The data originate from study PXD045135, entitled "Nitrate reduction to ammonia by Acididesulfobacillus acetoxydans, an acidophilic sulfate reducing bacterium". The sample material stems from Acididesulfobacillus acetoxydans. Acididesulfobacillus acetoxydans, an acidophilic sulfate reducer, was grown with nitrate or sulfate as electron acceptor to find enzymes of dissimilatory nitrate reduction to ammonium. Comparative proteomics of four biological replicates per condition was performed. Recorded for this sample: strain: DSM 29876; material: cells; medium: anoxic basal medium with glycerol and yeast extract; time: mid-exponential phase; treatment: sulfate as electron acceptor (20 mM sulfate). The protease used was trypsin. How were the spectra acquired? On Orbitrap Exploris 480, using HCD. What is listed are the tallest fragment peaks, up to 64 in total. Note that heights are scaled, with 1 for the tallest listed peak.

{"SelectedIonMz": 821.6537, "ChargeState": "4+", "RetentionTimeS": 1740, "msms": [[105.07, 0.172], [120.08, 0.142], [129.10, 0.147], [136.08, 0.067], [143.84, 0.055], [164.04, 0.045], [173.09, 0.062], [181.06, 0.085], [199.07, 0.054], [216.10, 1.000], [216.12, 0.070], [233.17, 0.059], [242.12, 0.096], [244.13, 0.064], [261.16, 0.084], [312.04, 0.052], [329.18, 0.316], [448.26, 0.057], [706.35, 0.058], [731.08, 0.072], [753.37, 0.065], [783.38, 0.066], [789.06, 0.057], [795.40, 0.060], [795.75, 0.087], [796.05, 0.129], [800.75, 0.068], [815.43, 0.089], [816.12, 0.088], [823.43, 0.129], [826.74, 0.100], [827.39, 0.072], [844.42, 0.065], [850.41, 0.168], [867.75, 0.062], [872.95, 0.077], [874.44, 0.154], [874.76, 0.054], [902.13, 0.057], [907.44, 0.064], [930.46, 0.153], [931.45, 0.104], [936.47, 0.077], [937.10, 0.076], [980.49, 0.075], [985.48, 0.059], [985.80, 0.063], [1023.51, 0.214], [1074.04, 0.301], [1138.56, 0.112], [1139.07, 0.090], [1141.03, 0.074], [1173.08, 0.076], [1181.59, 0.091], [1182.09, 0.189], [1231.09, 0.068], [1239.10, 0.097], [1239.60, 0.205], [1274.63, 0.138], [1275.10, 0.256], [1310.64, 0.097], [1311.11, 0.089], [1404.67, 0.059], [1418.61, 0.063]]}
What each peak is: 261.16 is y2 +NK, 823.43 is y14 2+, 872.95 is y15 2+ +V, 930.46 is y16 2+ +D, 1023.51 is y18 2+ +SV, 1074.04 is y19 2+ +T, 1181.59 is y21 2+ +SQ, 1239.10 is y22 2+ +D, 1274.63 is y23 2+ +A, 907.44 is y25 3+ +TA, 936.47 is y26 3+ +S, 985.48 is y27 3+ +F, 216.10 is b2 +SQ, 329.18 is b3 +I, 129.10 is y1-H2O, 244.13 is y2-NH3, 1173.08 is y21-NH3 2+, 199.07 is b2-NH3, 173.09 is int. TA, 120.08 is F immonium, 136.08 is Y immonium, 1182.09 is y21 2+ isotope, 1239.60 is y22 2+ isotope
Best match: SQIFSTAADSQTSVDVHVLQGEREMAAYNK at M+1 (prob. 0.75); alternatively SQIFSTAADSQ[Deamidated]TSVDVHVLQGEREMAAYNK (prob. 0.10)
Deamidation and a 13C precursor both add about 1 Da.
Protein match: Chaperone protein DnaK (dnaK, A0A8S0WDN3)